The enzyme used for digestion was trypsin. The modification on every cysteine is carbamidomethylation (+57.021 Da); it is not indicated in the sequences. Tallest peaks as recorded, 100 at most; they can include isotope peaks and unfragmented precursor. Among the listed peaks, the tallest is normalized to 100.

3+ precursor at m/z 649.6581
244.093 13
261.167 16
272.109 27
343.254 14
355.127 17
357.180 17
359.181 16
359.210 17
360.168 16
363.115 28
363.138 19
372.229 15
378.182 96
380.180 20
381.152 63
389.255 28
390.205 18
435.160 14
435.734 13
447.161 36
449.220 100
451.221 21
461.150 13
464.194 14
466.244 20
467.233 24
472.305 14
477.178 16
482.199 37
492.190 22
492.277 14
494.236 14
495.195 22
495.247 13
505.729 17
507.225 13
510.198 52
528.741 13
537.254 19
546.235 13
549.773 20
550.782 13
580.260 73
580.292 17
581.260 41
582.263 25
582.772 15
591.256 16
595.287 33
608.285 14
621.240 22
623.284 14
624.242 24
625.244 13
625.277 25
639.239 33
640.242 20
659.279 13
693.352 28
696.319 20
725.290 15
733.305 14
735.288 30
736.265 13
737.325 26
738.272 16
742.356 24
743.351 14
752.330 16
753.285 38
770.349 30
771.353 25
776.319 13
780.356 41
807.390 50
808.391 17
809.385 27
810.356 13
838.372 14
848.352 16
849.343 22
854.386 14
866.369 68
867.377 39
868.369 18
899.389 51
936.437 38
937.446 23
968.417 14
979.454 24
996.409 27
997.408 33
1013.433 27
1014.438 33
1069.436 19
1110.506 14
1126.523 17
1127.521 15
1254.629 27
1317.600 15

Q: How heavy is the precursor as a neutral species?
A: Taking the proton mass 1.00728 off the m/z and then multiplying by 3 gives 1945.952 Da.

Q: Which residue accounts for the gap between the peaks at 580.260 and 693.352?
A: The distance between the peaks is 113.092, which fits the residue mass of leucine or isoleucine (L/I), 113.084.

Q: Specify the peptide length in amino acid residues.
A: The peptide has 16 residues.

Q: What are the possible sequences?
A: IKFIEENHENIMACAK - very strong, 99%

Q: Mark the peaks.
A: 357.180 (ENI internal) | 372.229 (b3-NH3+) | 378.182 (y3+) | 381.152 (ENH internal) | 389.255 (b3+) | 390.205 (FIE internal) | 449.220 (y4+) | 495.195 (NHEN internal) | 510.198 (EENH internal) | 528.741 (y9-NH3++) | 537.254 (y9++) | 580.260 (y5+) | 581.260 (y5+ 13C) | 582.263 (y5+ 13C2) | 693.352 (y6+) | 807.390 (y7+) | 808.391 (y7+ 13C) | 936.437 (y8+) | 937.446 (y8+ 13C) | 1254.629 (b10+)

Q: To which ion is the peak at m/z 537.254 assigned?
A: The peak at m/z 537.254 belongs to y9++, i.e. the last 9 residues (HENIMACAK), charge 2+.